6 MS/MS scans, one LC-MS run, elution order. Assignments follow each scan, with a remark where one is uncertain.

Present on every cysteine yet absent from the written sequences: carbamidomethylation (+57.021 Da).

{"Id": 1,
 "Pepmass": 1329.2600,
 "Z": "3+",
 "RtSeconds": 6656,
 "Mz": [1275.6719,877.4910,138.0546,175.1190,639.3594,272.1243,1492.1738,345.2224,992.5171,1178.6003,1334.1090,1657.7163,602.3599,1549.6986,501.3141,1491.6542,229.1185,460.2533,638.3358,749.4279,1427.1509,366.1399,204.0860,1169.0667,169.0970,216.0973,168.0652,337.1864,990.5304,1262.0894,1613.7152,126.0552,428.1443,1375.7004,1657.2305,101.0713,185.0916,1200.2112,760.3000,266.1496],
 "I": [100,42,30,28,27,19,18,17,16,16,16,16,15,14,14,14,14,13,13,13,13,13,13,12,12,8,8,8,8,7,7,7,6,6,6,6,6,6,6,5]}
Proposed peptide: GDVEGSQSQDEGEGSGESERGSGSQSSVPSVDQFTGVGIR at M+1 [tentative]; or GDVEGSQSQ[+0.9840]DEGEGSGESERGSGSQSSVPSVDQFTGVGIR [doubtful]
Measured neutral mass: 3984.758 Da (M+1 peak)
Matched peaks for the leading candidate: 1275.6719 y12; 877.4910 y8; 175.1190 y1; 272.1243 b3; 345.2224 y3; 992.5171 y9; 1178.6003 y11; 1334.1090 y27++; 602.3599 y6; 501.3141 y5; 229.1185 internal VE; 638.3358 y12++; 749.4279 y7; 1427.1509 y29++; 1169.0667 y23++; 216.0973 internal SQ; 1262.0894 y25++; 101.0713 immonium Q; 185.0916 internal PS; 760.3000 b8

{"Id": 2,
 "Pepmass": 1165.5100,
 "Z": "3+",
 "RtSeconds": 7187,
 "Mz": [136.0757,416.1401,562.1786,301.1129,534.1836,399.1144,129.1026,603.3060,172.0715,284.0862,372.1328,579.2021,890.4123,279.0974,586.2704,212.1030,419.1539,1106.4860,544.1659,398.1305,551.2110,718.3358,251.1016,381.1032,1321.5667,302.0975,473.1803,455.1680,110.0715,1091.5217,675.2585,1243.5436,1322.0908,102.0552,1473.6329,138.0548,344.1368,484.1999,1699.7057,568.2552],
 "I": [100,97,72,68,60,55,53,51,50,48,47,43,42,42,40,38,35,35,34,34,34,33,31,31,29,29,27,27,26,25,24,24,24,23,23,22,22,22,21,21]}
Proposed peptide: NGEDYICPNCTILQVQDETHSETADQQEAK at M+1 [tentative]; or NGEDYICPN[+0.9840]CTILQVQDETHSETADQQEAK [doubtful]; or NGEDYICPNCTILQ[+0.9840]VQDETHSETADQQEAK [doubtful]; or NGEDYICPNCTILQVQ[+0.9840]DETHSETADQQEAK [doubtful]
Measured neutral mass: 3493.508 Da (M+1 peak)
Matched peaks for the leading candidate: 136.0757 immonium Y; 416.1401 b4; 562.1786 b5-NH3; 301.1129 b3; 399.1144 b4-NH3; 129.1026 y1-H2O; 603.3060 y5; 172.0715 b2; 284.0862 b3-NH3; 372.1328 internal CPN; 579.2021 b5; 890.4123 y8; 279.0974 internal DY; 586.2704 y5-NH3; 212.1030 internal PN; 1106.4860 y10; 398.1305 b4-H2O; 551.2110 a5; 718.3358 y6; 251.1016 internal DY-CO; 302.0975 internal GED; 473.1803 internal PNCT; 110.0715 immonium H; 675.2585 b6-NH3; 1243.5436 y11; 102.0552 immonium E; 1473.6329 y13; 1699.7057 y15-NH3

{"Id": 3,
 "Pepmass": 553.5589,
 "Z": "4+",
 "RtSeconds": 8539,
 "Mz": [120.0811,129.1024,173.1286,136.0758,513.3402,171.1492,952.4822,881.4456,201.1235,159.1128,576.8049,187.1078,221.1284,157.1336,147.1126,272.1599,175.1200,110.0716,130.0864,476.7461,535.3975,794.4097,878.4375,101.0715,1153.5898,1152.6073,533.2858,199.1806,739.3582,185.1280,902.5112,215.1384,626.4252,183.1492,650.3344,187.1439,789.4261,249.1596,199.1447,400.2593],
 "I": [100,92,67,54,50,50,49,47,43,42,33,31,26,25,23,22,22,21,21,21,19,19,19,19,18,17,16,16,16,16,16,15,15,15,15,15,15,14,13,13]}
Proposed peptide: KSLALLGQTFSLASSFRQEK [confident]
Explained intensity: 49% | Backbone bonds with an ion: 10 of 19 | Measured neutral mass: 2210.206 Da
Matched peaks: 120.0811 immonium F; 129.1024 y1-H2O; 513.3402 b5; 952.4822 y8; 881.4456 y7; 576.8049 y10++; 147.1126 y1; 272.1599 internal SLA; 130.0864 y1-NH3; 476.7461 y8++; 794.4097 y6; 101.0715 immonium Q; 1152.6073 y10; 533.2858 y9++; 626.4252 b6; 650.3344 y11++; 400.2593 b4

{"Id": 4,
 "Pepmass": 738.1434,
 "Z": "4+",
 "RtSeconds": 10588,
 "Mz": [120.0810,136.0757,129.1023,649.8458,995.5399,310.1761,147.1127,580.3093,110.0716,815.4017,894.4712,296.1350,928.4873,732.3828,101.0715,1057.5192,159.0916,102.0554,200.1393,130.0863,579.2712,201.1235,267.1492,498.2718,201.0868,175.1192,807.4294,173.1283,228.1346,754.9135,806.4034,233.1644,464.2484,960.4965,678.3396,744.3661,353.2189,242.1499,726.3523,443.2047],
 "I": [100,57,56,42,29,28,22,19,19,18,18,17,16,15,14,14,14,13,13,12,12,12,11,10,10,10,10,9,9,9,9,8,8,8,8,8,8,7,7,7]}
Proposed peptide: SAHFSTLAIKQNPLLAEAYSNLGNVYK [confident]
Explained intensity: 73% | Backbone bonds with an ion: 12 of 26 | Measured neutral mass: 2948.544 Da
Matched peaks: 120.0810 immonium F; 136.0757 immonium Y; 129.1023 y1-H2O; 649.8458 b12++; 310.1761 y2; 147.1127 y1; 580.3093 y5; 110.0716 immonium H; 815.4017 b8; 894.4712 y8; 296.1350 b3; 928.4873 b9; 101.0715 immonium Q; 102.0554 immonium E; 200.1393 internal NL-CO; 130.0863 y1-NH3; 201.0868 internal AE; 807.4294 y7; 228.1346 internal NL; 754.9135 b14++; 744.3661 b7; 726.3523 b7-H2O; 443.2047 b4

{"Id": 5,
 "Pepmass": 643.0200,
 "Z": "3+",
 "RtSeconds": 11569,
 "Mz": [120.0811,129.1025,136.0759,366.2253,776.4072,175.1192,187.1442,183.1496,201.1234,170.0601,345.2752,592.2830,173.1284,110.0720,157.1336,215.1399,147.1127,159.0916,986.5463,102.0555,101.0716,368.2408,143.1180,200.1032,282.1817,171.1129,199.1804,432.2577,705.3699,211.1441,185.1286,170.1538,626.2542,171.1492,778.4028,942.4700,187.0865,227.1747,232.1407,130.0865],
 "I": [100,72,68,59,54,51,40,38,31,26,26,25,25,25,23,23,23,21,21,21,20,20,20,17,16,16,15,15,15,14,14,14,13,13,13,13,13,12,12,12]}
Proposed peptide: AQSLVAVVGDPIALCSIGR at M+1 [fairly confident]
Explained intensity: 22% | Backbone bonds with an ion: 8 of 18 | Measured neutral mass: 1926.038 Da (M+1 peak)
Matched peaks: 776.4072 y7; 175.1192 y1; 592.2830 y5; 986.5463 y9; 101.0716 immonium Q; 200.1032 b2; 432.2577 y4; 705.3699 y6; 232.1407 y2

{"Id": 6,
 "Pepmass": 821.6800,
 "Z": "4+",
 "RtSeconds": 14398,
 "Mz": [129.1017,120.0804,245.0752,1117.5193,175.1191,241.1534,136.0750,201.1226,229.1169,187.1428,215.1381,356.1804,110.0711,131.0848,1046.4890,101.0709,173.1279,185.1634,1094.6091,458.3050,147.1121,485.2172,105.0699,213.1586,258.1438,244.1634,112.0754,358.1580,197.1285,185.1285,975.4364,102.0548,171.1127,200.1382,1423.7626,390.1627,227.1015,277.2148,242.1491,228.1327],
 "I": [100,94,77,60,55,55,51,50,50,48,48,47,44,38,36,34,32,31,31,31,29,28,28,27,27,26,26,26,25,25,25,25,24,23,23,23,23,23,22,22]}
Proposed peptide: VFAARDDEAAAVALSSLIHALDDLDM[+15.9949]VAIVR [tentative]
Measured neutral mass: 3282.691 Da
Matched peaks: 120.0804 immonium F; 1117.5193 b11; 175.1191 y1; 110.0711 immonium H; 1046.4890 b10; 458.3050 y4; 975.4364 b9; 102.0548 immonium E; 242.1491 internal AAV

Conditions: Sample origin: Homo sapiens. Primary PBMCs stimulated and dexamethasone-treated; nuclear proteins extracted and fractionated into four fractions; shotgun LC-MS/MS on a Q Exactive. Proteins were digested with trypsin. These are HCD spectra.